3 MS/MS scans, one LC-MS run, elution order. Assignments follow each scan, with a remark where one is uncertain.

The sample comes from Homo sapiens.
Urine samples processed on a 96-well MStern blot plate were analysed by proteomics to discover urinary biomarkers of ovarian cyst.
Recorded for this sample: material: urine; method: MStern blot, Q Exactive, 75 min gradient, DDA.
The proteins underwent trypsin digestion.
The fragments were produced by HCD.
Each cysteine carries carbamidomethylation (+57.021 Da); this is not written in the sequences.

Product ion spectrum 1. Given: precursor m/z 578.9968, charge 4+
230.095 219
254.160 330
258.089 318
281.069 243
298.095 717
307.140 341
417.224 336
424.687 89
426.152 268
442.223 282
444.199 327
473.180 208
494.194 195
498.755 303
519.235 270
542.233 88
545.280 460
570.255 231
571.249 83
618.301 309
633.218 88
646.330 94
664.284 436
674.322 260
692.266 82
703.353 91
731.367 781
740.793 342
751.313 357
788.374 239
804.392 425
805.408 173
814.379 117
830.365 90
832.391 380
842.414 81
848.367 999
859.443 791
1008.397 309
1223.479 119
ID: RPYQEGTPCSQCPSGYHCK with an M+1 precursor - 90%
Intensity explained: 64% | Measured neutral mass: 2311.958 Da (M+1 peak) | Order not fixed by the main ion series: R1-P2, G6-T7, S10-Q11, G15-Y16, C18-K19
Fragment ions:
230.095 219 int(PC-CO)
254.160 330 b2
258.089 318 int(PC)
281.069 243 none
298.095 717 int(HC)
307.140 341 y2
417.224 336 b3
424.687 89 y7++
426.152 268 none
442.223 282 none
444.199 327 y3
473.180 208 int(PCSQ)
494.194 195 y12+++
498.755 303 none
519.235 270 none
542.233 88 int(PSGYH)
545.280 460 b4
570.255 231 none
571.249 83 none
618.301 309 none
633.218 88 none
646.330 94 a5
664.284 436 y5
674.322 260 b5
692.266 82 y11++
703.353 91 none
731.367 781 none
740.793 342 y12++
751.313 357 y6
788.374 239 none
804.392 425 a7
805.408 173 none
814.379 117 b7-H2O
830.365 90 none
832.391 380 b7
842.414 81 none
848.367 999 y7
859.443 791 none
1008.397 309 y8
1223.479 119 y10

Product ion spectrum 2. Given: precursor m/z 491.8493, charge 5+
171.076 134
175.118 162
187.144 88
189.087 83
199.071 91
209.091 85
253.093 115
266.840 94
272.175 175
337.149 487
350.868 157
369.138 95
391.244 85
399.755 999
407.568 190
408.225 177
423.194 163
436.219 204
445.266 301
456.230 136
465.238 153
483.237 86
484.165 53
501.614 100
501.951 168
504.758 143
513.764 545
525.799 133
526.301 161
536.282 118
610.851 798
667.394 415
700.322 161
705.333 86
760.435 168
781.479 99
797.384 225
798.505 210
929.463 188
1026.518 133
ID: ESSTDDSNVWIGLHDPKKNRR with an M+1 precursor - 90%
Intensity explained: 52% | Measured neutral mass: 2454.210 Da (M+1 peak) | Order not fixed by the main ion series: E1-V9, G12-L13, H14-D15, P16-K18, N19-R20
Fragment ions:
171.076 134 none
175.118 162 y1
187.144 88 none
189.087 83 a2
199.071 91 b2-H2O
209.091 85 none
253.093 115 int(HD)
266.840 94 y6+++
272.175 175 none
337.149 487 none
350.868 157 y8+++
369.138 95 none
391.244 85 y6-NH3++
399.755 999 y6++
407.568 190 y10+++
408.225 177 none
423.194 163 none
436.219 204 none
445.266 301 y3
456.230 136 none
465.238 153 none
483.237 86 none
484.165 53 none
501.614 100 none
501.951 168 none
504.758 143 none
513.764 545 none
525.799 133 y8++
526.301 161 y8++ iso1
536.282 118 none
610.851 798 y10++
667.394 415 y11++
700.322 161 none
705.333 86 none
760.435 168 y12++
781.479 99 y6-NH3
797.384 225 none
798.505 210 y6
929.463 188 none
1026.518 133 none

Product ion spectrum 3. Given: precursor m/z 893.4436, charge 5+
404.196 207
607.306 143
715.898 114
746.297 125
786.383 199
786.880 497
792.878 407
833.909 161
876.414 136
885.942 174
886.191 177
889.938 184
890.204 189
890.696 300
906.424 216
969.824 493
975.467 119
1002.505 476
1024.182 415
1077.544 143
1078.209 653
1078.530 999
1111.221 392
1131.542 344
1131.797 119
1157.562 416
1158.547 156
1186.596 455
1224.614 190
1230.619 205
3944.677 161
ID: ANKFTETNPQVYYQASLRPYGVTVYHSLRQPYATN(deam)PCK - 30%; ANKFTETNPQVYYQASLRPYGVTVYHSLRQ(deam)PYATNPCK - 20%; ANKFTETNPQVYYQ(deam)ASLRPYGVTVYHSLRQPYATNPCK - 5%; something unlisted - 45%
Measured neutral mass: 4462.182 Da
Fragment ions, taking the likeliest candidate:
404.196 207 y3
607.306 143 b11-NH3++
715.898 114 none
746.297 125 none
786.383 199 none
786.880 497 y13++
792.878 407 none
833.909 161 b14-H2O++
876.414 136 none
885.942 174 none
886.191 177 none
889.938 184 none
890.204 189 none
890.696 300 none
906.424 216 b8
969.824 493 y25+++
975.467 119 none
1002.505 476 none
1024.182 415 y26+++
1077.544 143 none
1078.209 653 none
1078.530 999 y27+++
1111.221 392 none
1131.542 344 b10
1131.797 119 none
1157.562 416 none
1158.547 156 none
1186.596 455 b20++
1224.614 190 y31+++
1230.619 205 b11
3944.677 161 none